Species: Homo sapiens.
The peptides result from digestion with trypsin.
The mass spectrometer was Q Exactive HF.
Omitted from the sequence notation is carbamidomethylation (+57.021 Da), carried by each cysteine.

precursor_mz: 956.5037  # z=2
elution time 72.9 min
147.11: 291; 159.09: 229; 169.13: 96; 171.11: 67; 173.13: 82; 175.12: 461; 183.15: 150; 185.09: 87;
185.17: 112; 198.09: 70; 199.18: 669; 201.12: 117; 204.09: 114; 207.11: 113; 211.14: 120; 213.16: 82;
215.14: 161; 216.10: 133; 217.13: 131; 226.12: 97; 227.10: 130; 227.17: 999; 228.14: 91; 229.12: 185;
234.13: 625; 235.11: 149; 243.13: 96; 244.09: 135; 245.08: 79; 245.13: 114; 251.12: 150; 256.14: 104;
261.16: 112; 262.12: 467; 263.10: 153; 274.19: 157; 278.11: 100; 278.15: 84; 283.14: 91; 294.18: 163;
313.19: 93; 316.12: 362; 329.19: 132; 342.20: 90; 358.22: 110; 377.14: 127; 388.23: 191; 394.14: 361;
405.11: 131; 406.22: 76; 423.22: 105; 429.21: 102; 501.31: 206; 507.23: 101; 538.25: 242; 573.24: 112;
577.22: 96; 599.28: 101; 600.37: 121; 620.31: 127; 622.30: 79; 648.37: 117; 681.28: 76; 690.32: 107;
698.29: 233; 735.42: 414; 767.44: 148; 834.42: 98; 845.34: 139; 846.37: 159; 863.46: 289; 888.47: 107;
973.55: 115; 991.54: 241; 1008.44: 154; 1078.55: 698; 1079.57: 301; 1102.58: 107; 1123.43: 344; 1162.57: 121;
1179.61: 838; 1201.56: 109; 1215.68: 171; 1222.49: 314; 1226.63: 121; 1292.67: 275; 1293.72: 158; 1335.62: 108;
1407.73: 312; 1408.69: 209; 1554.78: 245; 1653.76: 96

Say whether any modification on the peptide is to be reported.
No modifications to list.

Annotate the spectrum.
{"y1": 175.12, "y2": 274.19, "y3": 388.23, "y4": 501.31, "y5": 648.37, "y6": 735.42, "y7": 863.46, "y8": 991.54, "y9": 1078.55, "y10": 1179.61, "y11": 1292.67, "y12": 1407.73, "y13": 1554.78, "b2": 227.17, "b3": 358.22, "b5": 620.31, "y10-NH3": 1162.57, "y14-H2O^2": 834.42, "a2": 199.18, "internal-MFD": 394.14}

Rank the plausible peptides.
LLMFDLTSQQSFLNVR
Confidence in the match: 99%

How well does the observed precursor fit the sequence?
Against the calculated m/z of 956.5035, the error is +0.2 ppm.

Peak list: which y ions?
y1, y2, y3, y4, y5, y6, y7, y8, y9, y10, y11, y12 and y13.

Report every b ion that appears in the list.
b2, b3 and b5.

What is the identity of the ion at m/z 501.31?
The signal at m/z 501.31 corresponds to y4, namely the last 4 residues (LNVR), charge 1+.